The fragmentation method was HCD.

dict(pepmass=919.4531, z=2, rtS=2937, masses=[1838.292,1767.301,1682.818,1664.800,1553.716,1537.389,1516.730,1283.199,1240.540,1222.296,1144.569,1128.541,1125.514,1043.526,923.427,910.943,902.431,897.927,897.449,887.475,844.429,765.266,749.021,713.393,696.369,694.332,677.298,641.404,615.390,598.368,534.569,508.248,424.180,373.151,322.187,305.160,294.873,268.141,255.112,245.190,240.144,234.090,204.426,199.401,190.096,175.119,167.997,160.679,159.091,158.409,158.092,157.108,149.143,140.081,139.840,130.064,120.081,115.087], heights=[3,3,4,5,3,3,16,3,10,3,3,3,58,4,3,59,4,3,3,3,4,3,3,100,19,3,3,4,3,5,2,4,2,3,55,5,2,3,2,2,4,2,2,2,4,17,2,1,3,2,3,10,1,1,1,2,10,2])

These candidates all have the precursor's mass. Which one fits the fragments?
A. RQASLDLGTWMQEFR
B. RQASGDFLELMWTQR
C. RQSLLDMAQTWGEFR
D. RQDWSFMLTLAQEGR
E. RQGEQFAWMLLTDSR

Answer: C
The b and y ion matches total 5 for A, 2 for B, 14 for C, 2 for D and 2 for E.

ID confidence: near certain, 99%
Assigned peaks: 120.081 immonium F | 157.108 y_1-H2O | 158.092 y_1-NH3 | 159.091 immonium W | 175.119 y_1 | 268.141 b_2-NH3 | 305.160 y_2-NH3 | 322.187 y_2 | 373.151 int. WGE | 508.248 y_4 | 598.368 b_5 | 677.298 y_5-NH3 | 694.332 y_5 | 696.369 b_6-NH3 | 713.393 b_6 | 844.429 b_7 | 897.449 b_8-H2O | 910.943 precursor-NH3^2 | 923.427 y_7 | 1043.526 b_9 | 1125.514 y_9 | 1144.569 b_10 | 1240.540 y_10 | 1516.730 b_13 | 1553.716 y_13 | 1664.800 y_14-NH3